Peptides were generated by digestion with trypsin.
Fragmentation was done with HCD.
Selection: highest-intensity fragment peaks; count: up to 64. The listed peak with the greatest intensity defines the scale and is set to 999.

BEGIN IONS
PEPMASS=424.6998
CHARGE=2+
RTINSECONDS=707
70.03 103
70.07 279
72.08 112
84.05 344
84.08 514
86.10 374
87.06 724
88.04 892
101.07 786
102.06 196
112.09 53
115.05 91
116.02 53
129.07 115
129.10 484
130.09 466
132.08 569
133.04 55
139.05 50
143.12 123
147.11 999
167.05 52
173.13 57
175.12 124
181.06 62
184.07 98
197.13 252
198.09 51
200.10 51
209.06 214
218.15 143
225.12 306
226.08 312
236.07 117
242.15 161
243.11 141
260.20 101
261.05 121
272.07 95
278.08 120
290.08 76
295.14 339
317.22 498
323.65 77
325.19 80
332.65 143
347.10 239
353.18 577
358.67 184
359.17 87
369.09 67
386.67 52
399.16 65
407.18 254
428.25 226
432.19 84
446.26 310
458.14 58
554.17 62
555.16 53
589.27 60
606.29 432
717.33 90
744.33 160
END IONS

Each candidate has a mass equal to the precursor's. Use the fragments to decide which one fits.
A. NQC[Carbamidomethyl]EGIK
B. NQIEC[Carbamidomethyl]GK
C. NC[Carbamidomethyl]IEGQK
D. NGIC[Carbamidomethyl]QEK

It is A, NQC[Carbamidomethyl]EGIK.

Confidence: almost certain
Explained peaks:
147.11  y1 +K
260.20  y2 +I
317.22  y3 +G
446.26  y4 +E
606.29  y5 +C[Carbamidomethyl]
243.11  b2 +NQ
129.10  y1-H2O
130.09  y1-NH3
428.25  y4-H2O
589.27  y5-NH3
295.14  y5-NH3^2
717.33  y6-NH3
358.67  y6-H2O^2
359.17  y6-NH3^2
226.08  b2-NH3
87.06  a1
347.10  internal C[Carbamidomethyl]EG
84.05  immonium E-H2O
84.08  immonium K-NH3
86.10  immonium L/I
101.07  immonium Q
102.06  immonium E
133.04  immonium C(cam)